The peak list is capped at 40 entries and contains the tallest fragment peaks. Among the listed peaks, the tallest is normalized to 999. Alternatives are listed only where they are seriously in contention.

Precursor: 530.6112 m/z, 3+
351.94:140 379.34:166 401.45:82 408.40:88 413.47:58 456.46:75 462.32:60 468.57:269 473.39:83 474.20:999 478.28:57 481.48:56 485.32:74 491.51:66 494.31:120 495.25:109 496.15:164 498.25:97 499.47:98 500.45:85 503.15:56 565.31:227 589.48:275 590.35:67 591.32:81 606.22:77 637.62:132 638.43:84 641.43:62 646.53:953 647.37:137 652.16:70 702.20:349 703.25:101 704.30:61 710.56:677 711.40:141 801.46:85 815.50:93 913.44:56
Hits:
- AVKNFTQVHADFGR	99%
Modified residues: none
Chemical formula: C71H108N22O20
Error: +0.5 ppm
Intensity explained: 64%
From protein: Catalase (Cat, P17336)
Residues: 479-492
Order not shown by the fragments: A1-V2, F5-Q7, F12-R14
Fragment ions: 379.34 y3, 494.31 y4, 565.31 y5, 702.20 y6, 351.94 y6²⁺, 801.46 y7, 401.45 y7²⁺, 589.48 y10²⁺, 646.53 y11²⁺, 710.56 y12²⁺, 474.20 y12³⁺, 606.22 b11²⁺, 456.46 y8-H2O²⁺, 703.25 y6 M+1

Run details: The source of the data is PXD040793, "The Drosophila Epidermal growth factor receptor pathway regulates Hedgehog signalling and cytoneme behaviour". The sample comes from Drosophila melanogaster. Digestion protease: trypsin. The instrument in this experiment was LTQ Orbitrap Velos; ions were fragmented by CID. MS2 resolution: low (0.5 m/z tolerance).